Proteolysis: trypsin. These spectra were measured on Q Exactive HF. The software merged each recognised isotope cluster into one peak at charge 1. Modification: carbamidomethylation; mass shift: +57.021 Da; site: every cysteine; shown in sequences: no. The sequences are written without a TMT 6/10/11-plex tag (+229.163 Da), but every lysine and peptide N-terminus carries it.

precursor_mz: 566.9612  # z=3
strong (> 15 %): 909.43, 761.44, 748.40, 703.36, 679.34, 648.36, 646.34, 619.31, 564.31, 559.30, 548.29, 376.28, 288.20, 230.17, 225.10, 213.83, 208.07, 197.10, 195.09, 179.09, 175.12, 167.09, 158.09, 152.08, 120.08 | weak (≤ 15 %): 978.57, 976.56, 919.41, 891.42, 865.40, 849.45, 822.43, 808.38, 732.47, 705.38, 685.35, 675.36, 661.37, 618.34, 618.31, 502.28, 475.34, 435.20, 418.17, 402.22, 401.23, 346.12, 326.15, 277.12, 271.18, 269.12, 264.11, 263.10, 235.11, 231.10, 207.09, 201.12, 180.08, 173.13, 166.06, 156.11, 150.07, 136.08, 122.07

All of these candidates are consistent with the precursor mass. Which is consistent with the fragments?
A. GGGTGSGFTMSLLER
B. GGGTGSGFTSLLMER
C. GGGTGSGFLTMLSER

Result: B, GGGTGSGFTSLLMER. Compare the matched b and y ions: 8 for A, 11 for B and 7 for C.

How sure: 0.99
Fragment assignments:
120.08  imm F
158.09  y1-NH3
175.12  y1
230.17  intact tag
401.23  b3
418.17  y3-NH3
435.20  y3
502.28  b4
548.29  y4
559.30  b5
618.34  a6
646.34  b6
661.37  y5
675.36  a7
685.35  b7-H2O
703.36  b7
748.40  y6
849.45  y7